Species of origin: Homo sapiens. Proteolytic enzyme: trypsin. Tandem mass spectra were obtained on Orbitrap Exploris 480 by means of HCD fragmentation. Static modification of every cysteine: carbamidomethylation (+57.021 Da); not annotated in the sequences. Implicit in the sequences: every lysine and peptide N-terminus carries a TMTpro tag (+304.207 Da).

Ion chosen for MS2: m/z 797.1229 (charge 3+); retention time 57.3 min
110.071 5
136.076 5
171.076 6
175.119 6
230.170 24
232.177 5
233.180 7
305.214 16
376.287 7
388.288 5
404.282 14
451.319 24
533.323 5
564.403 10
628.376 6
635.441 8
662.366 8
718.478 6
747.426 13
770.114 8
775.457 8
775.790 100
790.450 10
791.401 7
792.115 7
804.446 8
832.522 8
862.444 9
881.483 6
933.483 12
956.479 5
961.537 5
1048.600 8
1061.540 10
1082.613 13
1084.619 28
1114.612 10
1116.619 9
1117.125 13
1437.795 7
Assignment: VEEEAAQKNM[Oxidation]ALK
Probability: 99%
Precursor mass error: -1.5 ppm
Explained intensity: 57%
Bond coverage: 12 of 12
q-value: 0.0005
Organism: Homo sapiens
Observed mass: 2388.347 Da
Peaks accounted for: p-CH4SO^3 775.79, y1 451.32, tag ion 305.21, b1 404.28, b8^2 747.43, b6 933.48, y2 564.40, b7 1061.54, b5 862.44, y5-CH4SO 832.52, y3 635.44, b9^2 804.45, b3 662.37, a1 376.29, b4 791.40, y4-CH4SO 718.48, b2 533.32